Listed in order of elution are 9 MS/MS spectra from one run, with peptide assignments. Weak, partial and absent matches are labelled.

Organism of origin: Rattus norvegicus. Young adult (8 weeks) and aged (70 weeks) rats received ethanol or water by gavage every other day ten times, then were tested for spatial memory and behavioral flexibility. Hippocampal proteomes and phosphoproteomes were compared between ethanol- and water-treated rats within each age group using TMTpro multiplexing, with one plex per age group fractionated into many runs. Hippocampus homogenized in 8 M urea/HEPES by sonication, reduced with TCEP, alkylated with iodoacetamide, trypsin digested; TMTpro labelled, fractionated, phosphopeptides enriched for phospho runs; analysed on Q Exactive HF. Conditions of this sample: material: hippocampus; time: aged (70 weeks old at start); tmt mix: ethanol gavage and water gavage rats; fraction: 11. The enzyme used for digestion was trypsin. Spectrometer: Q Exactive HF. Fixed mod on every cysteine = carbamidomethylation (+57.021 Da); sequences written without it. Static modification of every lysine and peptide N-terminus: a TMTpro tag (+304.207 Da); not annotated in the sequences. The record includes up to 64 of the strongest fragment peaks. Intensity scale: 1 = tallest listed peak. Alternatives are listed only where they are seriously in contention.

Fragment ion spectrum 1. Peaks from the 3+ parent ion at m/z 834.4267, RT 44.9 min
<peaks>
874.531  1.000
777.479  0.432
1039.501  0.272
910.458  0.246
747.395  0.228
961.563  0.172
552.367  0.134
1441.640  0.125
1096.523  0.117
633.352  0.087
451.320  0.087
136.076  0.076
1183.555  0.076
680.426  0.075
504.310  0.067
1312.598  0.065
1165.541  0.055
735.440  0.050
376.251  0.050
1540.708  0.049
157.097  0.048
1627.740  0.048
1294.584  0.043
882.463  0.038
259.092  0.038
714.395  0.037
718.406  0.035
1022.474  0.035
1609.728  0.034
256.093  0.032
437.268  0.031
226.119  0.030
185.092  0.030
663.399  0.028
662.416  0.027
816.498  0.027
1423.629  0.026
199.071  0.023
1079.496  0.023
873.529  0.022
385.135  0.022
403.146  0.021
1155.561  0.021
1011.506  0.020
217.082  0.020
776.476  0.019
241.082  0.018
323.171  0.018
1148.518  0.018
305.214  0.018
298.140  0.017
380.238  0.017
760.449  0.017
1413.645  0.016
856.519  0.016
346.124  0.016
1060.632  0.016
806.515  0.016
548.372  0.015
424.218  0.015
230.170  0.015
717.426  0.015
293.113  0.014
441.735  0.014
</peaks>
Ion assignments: 451.320 is y1 +K, 552.367 is y2 +T, 680.426 is y3 +Q, 777.479 is y4 +P, 874.531 is y5 +P, 961.563 is y6 +S, 1060.632 is y7 +V, 376.251 is b1 +A, 504.310 is b2 +Q, 633.352 is b3 +E, 747.395 is b4 +N, 910.458 is b5 +Y, 1039.501 is b6 +E, 1096.523 is b7 +G, 1183.555 is b8 +S, 1312.598 is b9 +E, 1441.640 is b10 +E, 1540.708 is b11 +V, 1627.740 is b12 +S, 662.416 is y3-H2O, 663.399 is y3-NH3, 760.449 is y4-NH3, 380.238 is y4-H2O++, 856.519 is y5-H2O, 1022.474 is b6-NH3, 1079.496 is b7-NH3, 1165.541 is b8-H2O, 1294.584 is b9-H2O, 1423.629 is b10-H2O, 1609.728 is b12-H2O, 882.463 is a5, 1011.506 is a6, 1155.561 is a8, 1413.645 is a10, 157.097 is internal SP-CO, 185.092 is internal SP, 199.071 is internal SE-H2O, 217.082 is internal SE, 226.119 is internal PQ, 241.082 is internal EE-H2O, 259.092 is internal EE, 293.113 is internal YE, 323.171 is internal PPQ, 346.124 is internal SEE, 403.146 is internal EGSE, 424.218 is internal PPQT, 136.076 is imm(Y), 305.214 is tag ion
Proposed peptide: AQENYEGSEEVSPPQTK
Chance of being right: 0.99

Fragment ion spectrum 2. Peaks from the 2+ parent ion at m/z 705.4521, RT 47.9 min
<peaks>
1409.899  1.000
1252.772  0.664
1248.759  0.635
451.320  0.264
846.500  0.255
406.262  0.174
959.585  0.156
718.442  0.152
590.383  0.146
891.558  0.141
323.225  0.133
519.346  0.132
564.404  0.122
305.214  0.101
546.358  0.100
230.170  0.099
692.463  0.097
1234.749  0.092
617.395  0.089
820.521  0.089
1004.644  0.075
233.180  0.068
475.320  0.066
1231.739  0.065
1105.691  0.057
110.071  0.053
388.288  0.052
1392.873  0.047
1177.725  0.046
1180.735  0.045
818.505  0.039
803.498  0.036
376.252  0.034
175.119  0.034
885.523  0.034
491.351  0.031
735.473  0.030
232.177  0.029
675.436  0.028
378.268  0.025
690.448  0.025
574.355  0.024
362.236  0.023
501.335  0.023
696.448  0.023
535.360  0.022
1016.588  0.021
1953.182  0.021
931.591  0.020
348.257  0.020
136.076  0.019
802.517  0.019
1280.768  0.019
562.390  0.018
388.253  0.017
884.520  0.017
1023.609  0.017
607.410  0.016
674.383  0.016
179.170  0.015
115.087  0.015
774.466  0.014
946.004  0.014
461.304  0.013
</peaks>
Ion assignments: 451.320 is y1 +K, 564.404 is y2 +I, 692.463 is y3 +Q, 820.521 is y4 +Q, 891.558 is y5 +A, 1004.644 is y6 +I, 406.262 is b1 +T, 519.346 is b2 +I, 590.383 is b3 +A, 718.442 is b4 +Q, 846.500 is b5 +Q, 959.585 is b6 +I, 675.436 is y3-NH3, 803.498 is y4-NH3, 501.335 is b2-H2O, 378.268 is a1, 491.351 is a2, 562.390 is a3, 690.448 is a4, 818.505 is a5, 931.591 is a6, 696.448 is precursor-H2O++, 1409.899 is precursor, 305.214 is tag ion
Proposed peptide: TIAQQIK
Chance of being right: 0.99

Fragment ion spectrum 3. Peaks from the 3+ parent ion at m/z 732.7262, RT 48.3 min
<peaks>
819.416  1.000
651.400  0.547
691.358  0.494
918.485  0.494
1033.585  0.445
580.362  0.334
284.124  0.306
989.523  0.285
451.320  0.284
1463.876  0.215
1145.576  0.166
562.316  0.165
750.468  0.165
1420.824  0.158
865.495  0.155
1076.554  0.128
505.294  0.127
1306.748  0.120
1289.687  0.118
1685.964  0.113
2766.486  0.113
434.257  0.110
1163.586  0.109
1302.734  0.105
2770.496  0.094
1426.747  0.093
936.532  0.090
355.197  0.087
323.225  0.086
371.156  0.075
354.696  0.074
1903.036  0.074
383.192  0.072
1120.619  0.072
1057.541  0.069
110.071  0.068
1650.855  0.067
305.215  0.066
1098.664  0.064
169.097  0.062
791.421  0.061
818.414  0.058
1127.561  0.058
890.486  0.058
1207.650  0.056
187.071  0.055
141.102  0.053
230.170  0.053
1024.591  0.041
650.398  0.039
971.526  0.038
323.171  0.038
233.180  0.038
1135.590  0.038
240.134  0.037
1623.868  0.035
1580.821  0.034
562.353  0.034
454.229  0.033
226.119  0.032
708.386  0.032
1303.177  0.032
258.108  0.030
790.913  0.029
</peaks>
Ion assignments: 451.320 is y1 +K, 580.362 is y2 +E, 651.400 is y3 +A, 750.468 is y4 +V, 865.495 is y5 +D, 936.532 is y6 +A, 1033.585 is y7 +P, 1120.619 is y8 +S, 1207.650 is y9 +S, 434.257 is b1 +E, 505.294 is b2 +A, 562.316 is b3 +G, 691.358 is b4 +E, 819.416 is b5 +Q, 918.485 is b6 +V, 989.523 is b7 +A, 1076.554 is b8 +S, 1163.586 is b9 +S, 562.353 is y2-H2O, 1145.576 is b9-H2O, 791.421 is a5, 890.486 is a6, 1135.590 is a9, 141.102 is internal PA-CO, 169.097 is internal PA, 187.071 is internal GE, 258.108 is internal EQ, 284.124 is internal PAD, 371.156 is internal SPAD, 383.192 is internal PADV, 454.229 is internal PADVA, 305.215 is tag ion
Proposed peptide: EAGEQVASSPADVAEK
Chance of being right: 0.99

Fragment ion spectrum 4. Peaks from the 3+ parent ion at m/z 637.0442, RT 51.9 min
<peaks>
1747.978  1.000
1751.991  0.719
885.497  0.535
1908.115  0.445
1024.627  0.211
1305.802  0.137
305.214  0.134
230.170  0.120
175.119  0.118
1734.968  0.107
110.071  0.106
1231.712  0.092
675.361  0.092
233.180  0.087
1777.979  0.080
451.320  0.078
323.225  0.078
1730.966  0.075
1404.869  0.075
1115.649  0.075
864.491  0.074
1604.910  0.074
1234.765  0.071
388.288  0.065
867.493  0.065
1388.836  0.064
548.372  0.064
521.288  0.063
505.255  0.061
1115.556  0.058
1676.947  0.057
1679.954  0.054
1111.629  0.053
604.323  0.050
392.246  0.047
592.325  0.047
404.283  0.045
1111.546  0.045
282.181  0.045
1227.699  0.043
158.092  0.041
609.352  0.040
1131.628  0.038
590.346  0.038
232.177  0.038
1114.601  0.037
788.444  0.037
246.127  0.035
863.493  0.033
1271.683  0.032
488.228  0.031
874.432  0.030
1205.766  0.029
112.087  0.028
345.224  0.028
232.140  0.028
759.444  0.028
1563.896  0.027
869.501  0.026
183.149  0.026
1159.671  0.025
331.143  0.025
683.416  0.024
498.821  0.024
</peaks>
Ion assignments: 175.119 is y1 +R, 232.140 is y2 +G, 345.224 is y3 +L, 505.255 is y4 +C, 604.323 is y5 +V, 675.361 is y6 +A, 788.444 is y7 +L, 885.497 is y8 +P, 1388.836 is y10 +AK, 759.444 is y11++ +E, 392.246 is b1 +S, 521.288 is b2 +E, 592.325 is b3 +A, 1024.627 is b4 +K, 1234.765 is b6 +PL, 1305.802 is b7 +A, 1404.869 is b8 +V, 158.092 is y1-NH3, 488.228 is y4-NH3, 282.181 is internal PLA, 331.143 is internal AVC, 112.087 is imm(R-NH3), 305.214 is tag ion
Proposed peptide: SEAKPLAVCLGR
Chance of being right: 0.99

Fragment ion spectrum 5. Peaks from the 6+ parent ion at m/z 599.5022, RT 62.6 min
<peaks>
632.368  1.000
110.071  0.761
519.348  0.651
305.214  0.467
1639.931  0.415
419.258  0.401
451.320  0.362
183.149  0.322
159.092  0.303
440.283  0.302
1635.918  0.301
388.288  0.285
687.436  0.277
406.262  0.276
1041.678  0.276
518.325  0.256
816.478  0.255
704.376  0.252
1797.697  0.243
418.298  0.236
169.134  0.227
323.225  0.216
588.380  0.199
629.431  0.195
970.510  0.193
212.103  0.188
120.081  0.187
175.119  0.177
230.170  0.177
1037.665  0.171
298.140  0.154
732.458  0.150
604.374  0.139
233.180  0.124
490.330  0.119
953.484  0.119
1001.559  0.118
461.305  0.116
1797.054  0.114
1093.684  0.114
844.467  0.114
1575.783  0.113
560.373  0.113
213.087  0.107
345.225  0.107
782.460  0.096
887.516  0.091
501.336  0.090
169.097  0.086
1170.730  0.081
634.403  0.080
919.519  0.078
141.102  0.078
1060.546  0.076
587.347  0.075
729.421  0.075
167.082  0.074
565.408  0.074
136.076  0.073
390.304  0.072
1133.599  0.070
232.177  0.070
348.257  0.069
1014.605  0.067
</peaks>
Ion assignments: 451.320 is y1 +K, 588.380 is y2 +H, 782.460 is y4 +GH, 919.519 is y5 +H, 406.262 is b1 +T, 519.348 is b2 +I, 687.436 is b4 +PA, 816.478 is b5 +E, 887.516 is b6 +A, 1001.559 is b7 +N, 1133.599 is y7-CH4SO, 1575.783 is y11-CH4SO, 501.336 is b2-H2O, 298.140 is internal PAE, 629.431 is internal PVK, 110.071 is imm(H), 305.214 is tag ion
Proposed peptide: TIPAEANIPIPVKPDMVMM(+15.99)HGHHK
Chance of being right: 0.45
Close rivals: TIPAEANIPIPVKPDMVM(+15.99)MHGHHK [0.30]; TIPAEANIPIPVKPDM(+15.99)VMMHGHHK [0.15]
Localization is not certain.

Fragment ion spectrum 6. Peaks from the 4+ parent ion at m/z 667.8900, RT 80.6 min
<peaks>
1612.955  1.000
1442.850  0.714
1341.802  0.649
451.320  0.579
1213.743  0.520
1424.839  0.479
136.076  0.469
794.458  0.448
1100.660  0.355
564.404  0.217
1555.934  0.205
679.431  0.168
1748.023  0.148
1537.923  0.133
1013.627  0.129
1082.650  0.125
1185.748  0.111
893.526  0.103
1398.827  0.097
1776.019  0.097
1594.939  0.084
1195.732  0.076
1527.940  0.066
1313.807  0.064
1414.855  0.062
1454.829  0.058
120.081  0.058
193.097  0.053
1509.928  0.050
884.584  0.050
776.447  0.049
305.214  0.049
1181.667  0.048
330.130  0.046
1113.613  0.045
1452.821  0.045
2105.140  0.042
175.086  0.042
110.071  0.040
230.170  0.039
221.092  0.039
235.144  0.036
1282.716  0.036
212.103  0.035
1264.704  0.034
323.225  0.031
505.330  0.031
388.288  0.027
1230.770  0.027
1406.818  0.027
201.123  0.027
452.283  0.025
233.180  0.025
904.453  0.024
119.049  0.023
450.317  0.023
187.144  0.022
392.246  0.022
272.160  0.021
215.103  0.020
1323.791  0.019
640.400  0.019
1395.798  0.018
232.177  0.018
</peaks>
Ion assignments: 451.320 is y1 +K, 564.404 is y2 +L, 679.431 is y3 +D, 794.458 is y4 +D, 893.526 is y5 +V, 1113.613 is y7 +GY, 452.283 is b1 +F, 884.584 is b2 +K, 1013.627 is b3 +E, 1100.660 is b4 +S, 1213.743 is b5 +I, 1341.802 is b6 +Q, 1442.850 is b7 +T, 1555.934 is b8 +L, 1612.955 is b9 +G, 1776.019 is b10 +Y, 2105.140 is b13 +VDD, 776.447 is y4-H2O, 1082.650 is b4-H2O, 1195.732 is b5-H2O, 1323.791 is b6-H2O, 1424.839 is b7-H2O, 1537.923 is b8-H2O, 1594.939 is b9-H2O, 1185.748 is a5, 1313.807 is a6, 1414.855 is a7, 1527.940 is a8, 1748.023 is a10, 193.097 is internal GY-CO, 201.123 is internal SI, 215.103 is internal VD, 221.092 is internal GY, 272.160 is internal TLG, 330.130 is internal VDD, 120.081 is imm(F), 136.076 is imm(Y), 305.214 is tag ion
Proposed peptide: FKESIQTLGYVDDLK
Chance of being right: 0.99

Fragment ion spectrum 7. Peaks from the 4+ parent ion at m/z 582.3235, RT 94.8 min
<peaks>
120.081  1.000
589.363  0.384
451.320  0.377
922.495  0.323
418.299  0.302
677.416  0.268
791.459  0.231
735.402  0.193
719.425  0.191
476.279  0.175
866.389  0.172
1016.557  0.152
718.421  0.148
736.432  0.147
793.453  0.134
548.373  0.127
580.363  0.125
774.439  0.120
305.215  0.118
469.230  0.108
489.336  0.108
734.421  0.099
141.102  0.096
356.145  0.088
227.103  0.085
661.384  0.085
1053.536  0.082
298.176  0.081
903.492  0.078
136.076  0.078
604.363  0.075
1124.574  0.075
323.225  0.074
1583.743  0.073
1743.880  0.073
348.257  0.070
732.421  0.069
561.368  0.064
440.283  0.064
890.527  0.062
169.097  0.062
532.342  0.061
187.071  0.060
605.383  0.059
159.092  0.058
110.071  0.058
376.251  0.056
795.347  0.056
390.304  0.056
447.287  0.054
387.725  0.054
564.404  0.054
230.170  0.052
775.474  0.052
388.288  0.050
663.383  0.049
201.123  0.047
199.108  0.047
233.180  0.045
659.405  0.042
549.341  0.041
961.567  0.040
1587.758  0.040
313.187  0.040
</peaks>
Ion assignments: 451.320 is y1 +K, 580.363 is y2 +E, 677.416 is y3 +P, 791.459 is y5 +GG, 890.527 is y6 +V, 961.567 is y7 +A, 476.279 is b2 +GN, 589.363 is b3 +L, 736.432 is b4 +F, 793.453 is b5 +G, 922.495 is b6 +E, 1053.536 is b7 +M, 1124.574 is b8 +A, 659.405 is y3-H2O, 774.439 is y5-NH3, 718.421 is b4-H2O, 561.368 is a3, 187.071 is internal GE, 199.108 is internal PE-CO, 227.103 is internal PE, 313.187 is internal AQL, 120.081 is imm(F), 305.215 is tag ion
Proposed peptide: GNLFGEMAQLAVGGPEK
Chance of being right: 0.99

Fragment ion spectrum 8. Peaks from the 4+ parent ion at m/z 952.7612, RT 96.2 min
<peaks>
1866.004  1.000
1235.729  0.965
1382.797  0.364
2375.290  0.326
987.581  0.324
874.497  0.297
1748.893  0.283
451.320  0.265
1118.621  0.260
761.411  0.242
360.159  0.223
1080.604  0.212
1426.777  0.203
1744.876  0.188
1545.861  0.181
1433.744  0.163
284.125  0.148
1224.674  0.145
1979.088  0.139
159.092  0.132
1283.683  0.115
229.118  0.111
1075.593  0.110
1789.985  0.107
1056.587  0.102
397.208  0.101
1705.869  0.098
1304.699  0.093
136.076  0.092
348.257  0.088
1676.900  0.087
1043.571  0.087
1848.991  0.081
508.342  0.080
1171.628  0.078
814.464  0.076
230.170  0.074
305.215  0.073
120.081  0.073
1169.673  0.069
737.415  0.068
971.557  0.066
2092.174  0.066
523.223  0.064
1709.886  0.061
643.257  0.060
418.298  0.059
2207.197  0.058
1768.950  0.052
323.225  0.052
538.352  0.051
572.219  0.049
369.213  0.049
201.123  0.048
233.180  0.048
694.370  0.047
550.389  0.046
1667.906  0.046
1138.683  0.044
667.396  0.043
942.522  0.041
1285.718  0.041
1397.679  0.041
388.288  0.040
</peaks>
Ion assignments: 451.320 is y1 +K, 1080.604 is y8, 1667.906 is y14, 1768.950 is y15 +T, 1866.004 is y16 +P, 1979.088 is y17 +L, 2092.174 is y18 +L, 2207.197 is y19 +D, 2375.290 is y21 +PA, 418.298 is b1 +I, 761.411 is b4 +NND, 874.497 is b5 +L, 987.581 is b6 +L, 1118.621 is b7 +M, 1304.699 is b8 +W, 1433.744 is b9 +E, 1848.991 is y16-NH3, 201.123 is internal DL-CO, 229.118 is internal DL, 284.125 is internal PAD, 397.208 is internal PADL, 120.081 is imm(F), 159.092 is imm(W), 305.215 is tag ion
Proposed peptide: INNDLLMWEPADLLPTSTTAARPPGSSGFK
Chance of being right: 0.99

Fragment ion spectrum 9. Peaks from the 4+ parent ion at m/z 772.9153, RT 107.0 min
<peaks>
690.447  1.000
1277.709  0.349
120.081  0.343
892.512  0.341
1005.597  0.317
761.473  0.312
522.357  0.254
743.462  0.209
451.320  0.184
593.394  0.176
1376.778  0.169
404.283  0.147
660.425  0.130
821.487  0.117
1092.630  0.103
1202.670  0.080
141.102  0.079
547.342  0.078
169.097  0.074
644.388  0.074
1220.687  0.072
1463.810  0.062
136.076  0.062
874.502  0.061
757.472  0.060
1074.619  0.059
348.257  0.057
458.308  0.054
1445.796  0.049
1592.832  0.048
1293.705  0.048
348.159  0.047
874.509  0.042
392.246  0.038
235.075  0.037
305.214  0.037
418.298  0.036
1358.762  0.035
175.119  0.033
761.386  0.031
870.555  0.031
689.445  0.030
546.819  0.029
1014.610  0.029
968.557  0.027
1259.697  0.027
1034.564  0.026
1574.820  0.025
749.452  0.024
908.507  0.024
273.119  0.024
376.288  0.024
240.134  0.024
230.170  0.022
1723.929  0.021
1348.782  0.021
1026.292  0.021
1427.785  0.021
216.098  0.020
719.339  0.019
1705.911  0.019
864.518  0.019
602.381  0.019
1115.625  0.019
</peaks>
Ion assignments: 451.320 is y1 +K, 522.357 is y2 +A, 593.394 is y3 +A, 690.447 is y4 +P, 821.487 is y5 +M, 968.557 is y6 +F, 1115.625 is y7 +F, 418.298 is b1 +L, 547.342 is b2 +E, 660.425 is b3 +I, 761.473 is b4 +T, 892.512 is b5 +M, 1005.597 is b6 +L, 1092.630 is b7 +S, 1220.687 is b8 +Q, 1277.709 is b9 +G, 1376.778 is b10 +V, 1463.810 is b11 +S, 1723.929 is b13 +M(+15.99)L, 743.462 is b4-H2O, 874.502 is b5-H2O, 1074.619 is b7-H2O, 1259.697 is b9-H2O, 1358.762 is b10-H2O, 1445.796 is b11-H2O, 1592.832 is b12-H2O, 1705.911 is b13-H2O, 864.518 is a5, 1348.782 is a10, 141.102 is internal PA-CO, 169.097 is internal PA, 216.098 is internal SQ, 235.075 is internal SM(+15.99), 240.134 is internal PAA, 273.119 is internal SQG, 348.159 is internal SM(+15.99)L, 120.081 is imm(F), 136.076 is imm(Y), 305.214 is tag ion
Proposed peptide: LEITMLSQGVSM(+15.99)LYSFFMPAAK
Chance of being right: 0.99